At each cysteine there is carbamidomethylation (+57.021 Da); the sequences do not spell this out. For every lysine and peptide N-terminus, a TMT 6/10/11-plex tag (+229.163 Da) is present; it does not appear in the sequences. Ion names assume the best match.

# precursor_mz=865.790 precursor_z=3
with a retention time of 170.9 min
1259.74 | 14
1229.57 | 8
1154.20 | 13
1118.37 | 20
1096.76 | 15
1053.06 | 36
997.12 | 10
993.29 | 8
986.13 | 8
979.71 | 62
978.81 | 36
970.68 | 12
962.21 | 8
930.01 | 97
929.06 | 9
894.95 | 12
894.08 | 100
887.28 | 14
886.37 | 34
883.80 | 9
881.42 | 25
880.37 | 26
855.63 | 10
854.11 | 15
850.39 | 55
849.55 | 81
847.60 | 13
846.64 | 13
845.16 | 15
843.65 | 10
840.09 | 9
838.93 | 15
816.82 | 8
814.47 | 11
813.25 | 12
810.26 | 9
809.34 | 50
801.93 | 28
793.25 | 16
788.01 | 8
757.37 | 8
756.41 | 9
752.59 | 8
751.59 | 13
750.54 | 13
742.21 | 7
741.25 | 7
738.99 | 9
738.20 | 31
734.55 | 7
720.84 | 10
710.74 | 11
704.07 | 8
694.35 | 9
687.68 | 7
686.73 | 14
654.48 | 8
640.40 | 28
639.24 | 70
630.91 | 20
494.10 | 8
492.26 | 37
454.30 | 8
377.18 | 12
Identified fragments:
| m/z | ion |
|---|---|
| 377.18 | y(3) +SDR |
| 492.26 | y(4) +D |
| 639.24 | y(5) +F |
| 738.20 | y(6) +V |
| 809.34 | y(7) +A |
| 880.37 | y(8) +A |
| 993.29 | y(9) +L |
| 750.54 | y(13)++ |
| 855.63 | y(15)++ +PL |
| 886.37 | b(7) |
| 1096.76 | b(9) +PL |
| 1259.74 | b(10) +Y |
| 686.73 | b(11)++ +L |
| 801.93 | b(13)++ +ET |
| 894.08 | b(15)++ +LA |
| 930.01 | b(16)++ +A |
| 978.81 | b(17)++ +V |
| 1053.06 | b(18)++ +F |
| 741.25 | y(13)-H2O++ |
| 849.55 | b(14)-H2O++ |
| 640.40 | y(5) M+1 |
| 810.26 | y(7) M+1 |
| 887.28 | b(7) M+1 |
Top candidate: QVTAAGEPLYLETLAAVFDSDR 0.99
Chemical formula: C113[13C]4H184N27[15N]O38
Protein's organism: Paratrimastix pyriformis
Observed mass: 2594.348 Da
Residues whose order the peaks leave open: Q1-E7, P8-L9, E12-T13, S20-R22

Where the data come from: Sample: Paratrimastix pyriformis. The proteins had been digested by trypsin. Mass spectrometer Orbitrap Fusion, fragmentation CID. Fragment tolerance: 0.5 m/z.